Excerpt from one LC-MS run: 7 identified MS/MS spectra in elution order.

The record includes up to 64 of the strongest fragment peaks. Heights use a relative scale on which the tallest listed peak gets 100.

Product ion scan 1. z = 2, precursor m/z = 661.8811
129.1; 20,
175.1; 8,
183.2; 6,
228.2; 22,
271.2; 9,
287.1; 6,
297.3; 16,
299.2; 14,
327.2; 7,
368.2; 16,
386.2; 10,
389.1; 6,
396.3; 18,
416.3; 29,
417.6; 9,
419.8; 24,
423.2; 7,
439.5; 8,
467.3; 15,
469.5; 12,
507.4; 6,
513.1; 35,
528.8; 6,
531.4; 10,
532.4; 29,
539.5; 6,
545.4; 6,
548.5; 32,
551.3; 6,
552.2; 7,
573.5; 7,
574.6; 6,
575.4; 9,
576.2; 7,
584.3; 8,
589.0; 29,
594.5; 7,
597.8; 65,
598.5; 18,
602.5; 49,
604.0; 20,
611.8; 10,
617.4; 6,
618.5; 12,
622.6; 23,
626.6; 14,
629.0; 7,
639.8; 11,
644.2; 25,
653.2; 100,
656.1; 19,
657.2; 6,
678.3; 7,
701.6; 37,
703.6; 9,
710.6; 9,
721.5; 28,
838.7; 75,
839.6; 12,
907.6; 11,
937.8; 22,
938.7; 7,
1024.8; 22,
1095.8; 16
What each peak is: 129.1 [b2+] | 228.2 [b3+] | 299.2 [b4+] | 368.2 [b5-H2O+] | 386.2 [b5+] | 416.3 [y3+] | 419.8 [y7++] | 467.3 [b6-H2O+] | 469.5 [y8++] | 513.1 [y9++] | 531.4 [y4+] | 539.5 [y10-H2O++] | 548.5 [y10++] | 589.0 [b12++ or y11-H2O++] | 594.5 [a7+] | 597.8 [y11++] | 602.5 [y5+] | 622.6 [b7+] | 626.6 [y12++] | 653.2 [parent-H2O++] | 701.6 [y6+] | 703.6 [b8-H2O+] | 721.5 [b8+] | 838.7 [y7+] | 839.6 [y7+ isotope] | 907.6 [b10+] | 937.8 [y8+] | 938.7 [y8+ isotope] | 1024.8 [y9+] | 1095.8 [y10+]
Ranked matches: {"AGVASVHVADRIK": "high, 99%"}
Chemical formula: C57H99N19O17
Residues whose order the peaks leave open: R11-K13

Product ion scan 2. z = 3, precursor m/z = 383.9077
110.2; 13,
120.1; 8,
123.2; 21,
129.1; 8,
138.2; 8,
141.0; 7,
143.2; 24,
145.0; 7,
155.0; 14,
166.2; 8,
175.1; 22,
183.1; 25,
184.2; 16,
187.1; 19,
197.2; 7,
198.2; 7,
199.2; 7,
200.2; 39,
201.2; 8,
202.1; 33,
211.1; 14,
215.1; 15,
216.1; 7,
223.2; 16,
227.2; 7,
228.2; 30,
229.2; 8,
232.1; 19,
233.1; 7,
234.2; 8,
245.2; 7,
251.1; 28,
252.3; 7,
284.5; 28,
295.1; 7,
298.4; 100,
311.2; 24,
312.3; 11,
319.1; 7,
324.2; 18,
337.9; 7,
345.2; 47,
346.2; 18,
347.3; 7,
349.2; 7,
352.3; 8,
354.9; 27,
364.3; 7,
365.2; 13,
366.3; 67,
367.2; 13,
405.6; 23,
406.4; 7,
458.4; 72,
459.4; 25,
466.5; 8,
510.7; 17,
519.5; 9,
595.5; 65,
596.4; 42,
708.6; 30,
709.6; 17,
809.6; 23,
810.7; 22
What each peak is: 110.2 [imm. H] | 175.1 [y1+] | 200.2 [a2+] | 215.1 [y2-NH3+] | 228.2 [b2+] | 232.1 [y2+] | 298.4 [y5++] | 324.2 [b3-NH3+] | 337.9 [b6-H2O++] | 345.2 [y3+] | 354.9 [y6++] | 405.6 [y7++] | 458.4 [y4+] | 459.4 [y4+ isotope] | 595.5 [y5+] | 708.6 [y6+] | 709.6 [y6+ isotope] | 809.6 [y7+]
Ranked matches: {"INLTLHILGR": "high, 99%"}
Chemical formula: C52H92N16O13
Residues whose order the peaks leave open: I1-N2

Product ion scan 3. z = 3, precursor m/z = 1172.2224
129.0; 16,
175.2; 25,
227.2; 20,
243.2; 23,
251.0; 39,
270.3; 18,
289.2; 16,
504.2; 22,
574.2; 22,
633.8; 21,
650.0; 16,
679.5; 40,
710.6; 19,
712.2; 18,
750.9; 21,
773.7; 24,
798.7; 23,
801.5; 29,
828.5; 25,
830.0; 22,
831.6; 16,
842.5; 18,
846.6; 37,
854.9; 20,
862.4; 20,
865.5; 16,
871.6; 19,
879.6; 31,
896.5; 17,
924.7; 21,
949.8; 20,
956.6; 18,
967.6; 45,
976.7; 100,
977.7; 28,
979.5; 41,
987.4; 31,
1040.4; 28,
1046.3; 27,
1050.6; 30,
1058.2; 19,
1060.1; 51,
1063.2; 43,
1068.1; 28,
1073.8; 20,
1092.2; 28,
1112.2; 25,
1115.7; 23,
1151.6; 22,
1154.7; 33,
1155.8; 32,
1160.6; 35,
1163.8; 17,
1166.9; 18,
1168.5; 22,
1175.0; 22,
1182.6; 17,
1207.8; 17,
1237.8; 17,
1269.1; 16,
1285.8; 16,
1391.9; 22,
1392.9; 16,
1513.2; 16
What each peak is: 175.2 [y1+] | 289.2 [y3+] | 679.5 [y7+] | 801.5 [y17++] | 830.0 [y18++] | 865.5 [y9+] | 871.6 [y19-H2O++] | 979.5 [y10+] | 1046.3 [y22++] | 1050.6 [y11+] | 1175.0 [y25++ or b23-H2O++] | 1269.1 [b25++] | 1391.9 [y15+] | 1392.9 [y15+ isotope] | 1513.2 [b30++ or y30++]
Ranked matches: {"TPGHPEYHFTTGVETTTGPLGQGVANSVGMAMGGR": "fairly high, 90%"}
Chemical formula: C150H232N44O50S2
Residues whose order the peaks leave open: T1-V13, E14-T17, P19-L20, G21-V24, S27-V28, G29-M32

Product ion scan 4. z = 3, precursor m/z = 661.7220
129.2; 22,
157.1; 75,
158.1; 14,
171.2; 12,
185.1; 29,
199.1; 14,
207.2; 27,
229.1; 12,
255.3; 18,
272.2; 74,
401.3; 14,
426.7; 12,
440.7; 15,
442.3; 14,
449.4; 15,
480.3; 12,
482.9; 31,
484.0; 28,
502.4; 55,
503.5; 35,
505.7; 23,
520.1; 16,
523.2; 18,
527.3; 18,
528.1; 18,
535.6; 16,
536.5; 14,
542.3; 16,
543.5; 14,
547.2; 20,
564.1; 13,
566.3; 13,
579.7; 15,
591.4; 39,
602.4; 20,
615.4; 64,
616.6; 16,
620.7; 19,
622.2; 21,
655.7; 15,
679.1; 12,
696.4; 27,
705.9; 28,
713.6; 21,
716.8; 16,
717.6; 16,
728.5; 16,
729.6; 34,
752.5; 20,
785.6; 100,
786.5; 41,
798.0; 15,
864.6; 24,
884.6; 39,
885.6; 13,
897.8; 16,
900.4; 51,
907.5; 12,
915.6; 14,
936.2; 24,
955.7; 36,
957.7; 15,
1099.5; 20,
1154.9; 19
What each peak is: 157.1 [y1-H2O+ or b3++] | 255.3 [y2-NH3+] | 272.2 [y2+] | 401.3 [y3+] | 442.3 [b4+] | 449.4 [b9-H2O++] | 502.4 [y4+] | 615.4 [y5+] | 616.6 [y5+ isotope] | 696.4 [b7-NH3+] | 713.6 [b7+] | 728.5 [y6+] | 785.6 [y7+] | 786.5 [y7+ isotope] | 884.6 [y8+] | 885.6 [y8+ isotope] | 915.6 [b9+] | 955.7 [y9+] | 1099.5 [b11+]
Ranked matches: {"IKAETGLTTIAVGLITEPR": "high, 99%"}
Chemical formula: C88H155N23O28
Residues whose order the peaks leave open: I1-E4, T5-L7, P18-R19

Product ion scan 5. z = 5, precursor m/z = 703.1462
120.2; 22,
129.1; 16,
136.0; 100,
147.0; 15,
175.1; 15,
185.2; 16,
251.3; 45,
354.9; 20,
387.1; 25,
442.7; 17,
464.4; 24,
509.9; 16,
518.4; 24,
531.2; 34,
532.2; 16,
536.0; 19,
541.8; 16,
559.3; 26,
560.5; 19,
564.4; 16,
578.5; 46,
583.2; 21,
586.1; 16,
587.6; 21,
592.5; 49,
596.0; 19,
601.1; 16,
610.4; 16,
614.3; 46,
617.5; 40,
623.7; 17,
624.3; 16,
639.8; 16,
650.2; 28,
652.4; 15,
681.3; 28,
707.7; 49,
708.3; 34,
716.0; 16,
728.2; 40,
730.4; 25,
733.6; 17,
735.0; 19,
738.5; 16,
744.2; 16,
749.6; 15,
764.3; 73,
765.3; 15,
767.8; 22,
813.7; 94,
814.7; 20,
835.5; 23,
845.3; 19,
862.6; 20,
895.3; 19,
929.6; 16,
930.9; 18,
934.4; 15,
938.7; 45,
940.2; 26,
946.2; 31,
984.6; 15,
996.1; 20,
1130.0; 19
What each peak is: 120.2 [imm. F] | 136.0 [imm. Y] | 175.1 [y1+] | 614.3 [y12++] | 707.7 [y14++] | 813.7 [y16++] | 862.6 [b15++] | 895.3 [y17++] | 938.7 [y18++] | 984.6 [b17-H2O++]
Ranked matches: {"YGIDVRPFDDTMLISYVLDAGKGGHGMDELAR": "fairly high, 90%"}
Chemical formula: C154H239N41O49S2
Residues whose order the peaks leave open: Y1-I14, V17-L18, D19-A20, G21-A31

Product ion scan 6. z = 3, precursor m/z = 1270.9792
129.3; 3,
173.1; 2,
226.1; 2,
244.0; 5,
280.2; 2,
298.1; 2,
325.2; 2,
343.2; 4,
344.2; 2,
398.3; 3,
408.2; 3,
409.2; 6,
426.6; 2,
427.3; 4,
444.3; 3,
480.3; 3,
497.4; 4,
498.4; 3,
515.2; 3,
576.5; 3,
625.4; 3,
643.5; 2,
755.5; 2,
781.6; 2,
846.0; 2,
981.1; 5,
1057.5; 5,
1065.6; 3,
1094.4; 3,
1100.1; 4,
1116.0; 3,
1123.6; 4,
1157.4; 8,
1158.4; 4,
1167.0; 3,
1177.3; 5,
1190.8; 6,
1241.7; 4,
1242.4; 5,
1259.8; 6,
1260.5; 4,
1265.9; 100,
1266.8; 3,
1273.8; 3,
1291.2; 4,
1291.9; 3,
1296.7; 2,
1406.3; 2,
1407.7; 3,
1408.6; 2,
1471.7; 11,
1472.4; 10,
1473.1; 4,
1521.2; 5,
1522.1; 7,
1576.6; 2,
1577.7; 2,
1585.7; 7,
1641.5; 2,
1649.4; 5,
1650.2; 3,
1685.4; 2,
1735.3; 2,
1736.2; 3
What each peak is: 226.1 [b2-H2O+] | 244.0 [b2+] | 325.2 [b3-H2O+] | 343.2 [b3+] | 444.3 [b4+] | 515.2 [b5+] | 846.0 [y16++] | 1057.5 [y9-H2O+] | 1471.7 [y27++]
Ranked matches: {"QDVTAQQVETMVETYKGVIETGGGTIEKIESWGVK": "fairly high, 90%"}
Chemical formula: C166H268N42O58S
Residues whose order the peaks leave open: Q1-D2, Q6-V8, E9-I19, E20-K35

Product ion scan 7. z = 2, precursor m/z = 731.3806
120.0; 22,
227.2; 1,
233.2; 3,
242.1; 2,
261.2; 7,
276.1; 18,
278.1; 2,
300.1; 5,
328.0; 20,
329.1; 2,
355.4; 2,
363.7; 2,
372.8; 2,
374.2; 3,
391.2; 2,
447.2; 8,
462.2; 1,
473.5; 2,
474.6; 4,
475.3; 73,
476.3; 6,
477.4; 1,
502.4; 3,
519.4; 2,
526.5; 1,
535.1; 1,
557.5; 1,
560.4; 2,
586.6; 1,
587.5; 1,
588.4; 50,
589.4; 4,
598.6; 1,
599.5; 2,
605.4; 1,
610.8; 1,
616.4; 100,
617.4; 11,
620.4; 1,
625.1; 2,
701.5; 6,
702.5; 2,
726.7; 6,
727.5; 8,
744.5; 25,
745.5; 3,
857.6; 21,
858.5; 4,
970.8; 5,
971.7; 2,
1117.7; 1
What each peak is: 120.0 [imm. F] | 276.1 [y2+] | 374.2 [y3-NH3+] | 502.4 [y5-NH3+] | 519.4 [y5+] | 616.4 [y6+] | 617.4 [y6+ isotope] | 701.5 [b6-NH3+] | 702.5 [b6-NH3+ isotope] | 727.5 [y7-NH3+] | 744.5 [y7+] | 745.5 [y7+ isotope] | 857.6 [y8+] | 858.5 [y8+ isotope] | 970.8 [y9+] | 971.7 [y9+ isotope]
Ranked matches: {"C(+57.02)AIFLLQPGADTR": "high, 99%"}
Chemical formula: C64H104N18O19S
Residues whose order the peaks leave open: C1-F4, G9-D11, T12-R13

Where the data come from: The sample material stems from Methylorubrum extorquens PA1. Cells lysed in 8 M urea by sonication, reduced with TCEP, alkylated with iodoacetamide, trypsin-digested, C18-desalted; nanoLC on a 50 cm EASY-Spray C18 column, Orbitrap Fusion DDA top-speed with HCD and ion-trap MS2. Sample conditions: strain: PA1; material: bacterial cells. Peptides were generated by digestion with trypsin. The measurements used Orbitrap Fusion as the mass spectrometer and HCD for fragmentation. Fragment m/z values are accurate only to about 0.5.